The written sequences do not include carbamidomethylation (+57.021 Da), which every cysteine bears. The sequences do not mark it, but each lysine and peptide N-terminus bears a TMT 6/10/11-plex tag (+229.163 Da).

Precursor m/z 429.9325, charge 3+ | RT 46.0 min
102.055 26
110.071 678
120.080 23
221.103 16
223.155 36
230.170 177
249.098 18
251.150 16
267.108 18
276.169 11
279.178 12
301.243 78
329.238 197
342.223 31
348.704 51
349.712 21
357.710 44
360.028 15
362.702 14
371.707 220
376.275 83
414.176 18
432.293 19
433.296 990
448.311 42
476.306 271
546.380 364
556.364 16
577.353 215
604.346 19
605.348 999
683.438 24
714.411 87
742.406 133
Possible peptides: {"VFEHIGK": "99%"}
Modified residues: only the fixed ones | Formula: C55[13C]8H100N12[15N]2O14 | Backbone bonds with an ion: 6 of 6 | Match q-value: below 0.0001 | Measured neutral mass: 1286.776 Da
Peak assignments: 605.348 -> b3 | 433.296 -> y2 | 110.071 -> H immonium | 546.380 -> y3 | 476.306 -> b2 | 371.707 -> b4^2+ | 577.353 -> a3 | 329.238 -> b1 | 230.170 -> intact tag | 742.406 -> b4 | 714.411 -> a4 | 376.275 -> y1 | 301.243 -> a1 | 448.311 -> a2 | 223.155 -> internal-HI-28 | 342.223 -> y4^2+ | 102.055 -> E immonium | 683.438 -> y4 | 120.080 -> F immonium | 249.098 -> internal-EH-18 | 414.176 -> internal-FEH | 267.108 -> internal-EH | 251.150 -> internal-HI | 362.702 -> b4-18^2+

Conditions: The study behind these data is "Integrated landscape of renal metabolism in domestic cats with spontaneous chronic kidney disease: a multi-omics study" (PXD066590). The biological source of the sample is Felis catus. Experimental condition: material: kidney cortex. Proteolysis: trypsin. Source instrument: Orbitrap Fusion Lumos.